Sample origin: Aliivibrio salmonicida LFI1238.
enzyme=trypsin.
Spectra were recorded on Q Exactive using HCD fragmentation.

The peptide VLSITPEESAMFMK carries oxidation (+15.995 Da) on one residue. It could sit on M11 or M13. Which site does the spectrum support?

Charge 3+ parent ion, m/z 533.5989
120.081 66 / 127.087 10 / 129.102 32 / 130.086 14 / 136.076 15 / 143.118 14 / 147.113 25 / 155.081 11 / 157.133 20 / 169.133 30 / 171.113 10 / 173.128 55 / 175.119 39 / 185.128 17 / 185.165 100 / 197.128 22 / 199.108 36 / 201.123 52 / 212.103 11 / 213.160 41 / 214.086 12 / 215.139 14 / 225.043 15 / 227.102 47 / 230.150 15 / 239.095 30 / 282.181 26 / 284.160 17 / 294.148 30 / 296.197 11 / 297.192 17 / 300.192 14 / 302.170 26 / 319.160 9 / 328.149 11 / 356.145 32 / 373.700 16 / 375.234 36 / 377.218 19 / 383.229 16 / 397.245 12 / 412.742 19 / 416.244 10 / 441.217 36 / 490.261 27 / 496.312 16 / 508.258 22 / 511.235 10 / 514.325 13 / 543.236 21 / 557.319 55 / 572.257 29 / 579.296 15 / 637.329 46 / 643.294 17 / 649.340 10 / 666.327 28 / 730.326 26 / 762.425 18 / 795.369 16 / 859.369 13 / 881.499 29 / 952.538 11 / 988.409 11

The ions y2 at 294.148 and y3 at 441.217 fit M13 and not M11. The position is M13, as in VLSITPEESAMFM[+15.9949]K.

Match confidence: 99%
Fragment annotation:
- 120.08: immonium F
- 129.10: y1-H2O
- 130.09: y1-NH3
- 147.11: y1
- 185.17: a2
- 213.16: b2
- 230.15: y2-CH4SO
- 282.18: b3-H2O
- 284.16: internal SIT-H2O
- 294.15: y2
- 300.19: b3
- 302.17: internal SIT
- 328.15: internal TPE
- 356.15: internal PEE
- 377.22: y3-CH4SO
- 441.22: y3
- 496.31: b5-H2O
- 508.26: y4-CH4SO
- 511.24: y9-CH4SO^2+
- 514.33: b5
- 543.24: y9^2+
- 572.26: y4
- 579.30: y5-CH4SO
- 643.29: y5
- 666.33: y6-CH4SO
- 730.33: y6
- 795.37: y7-CH4SO
- 859.37: y7
- 988.41: y8